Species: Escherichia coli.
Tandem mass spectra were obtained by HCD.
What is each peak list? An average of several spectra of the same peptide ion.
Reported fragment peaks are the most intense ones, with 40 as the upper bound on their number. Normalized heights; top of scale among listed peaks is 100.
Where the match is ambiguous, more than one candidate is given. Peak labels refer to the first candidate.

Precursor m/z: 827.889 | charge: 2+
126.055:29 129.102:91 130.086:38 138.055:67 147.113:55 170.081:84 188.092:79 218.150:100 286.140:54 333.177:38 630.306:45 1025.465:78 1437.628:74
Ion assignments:
147.113 → y1 +K
218.150 → y2 +A
333.177 → y3 +D
630.306 → y6 +PAE
1025.465 → b8
1437.628 → b12
129.102 → y1-H2O
130.086 → y1-NH3
Call: GQDIERYYPAEDAK, 0.90
Modifications: none | Elemental formula: C72H107N19O26 | Intensity explained: 62% | From protein: Right origin-binding protein (rob, P0ACI0) | Position in protein: 258-271 | Organism: Escherichia coli | Order taken from the database: G1-Y8, P9-E11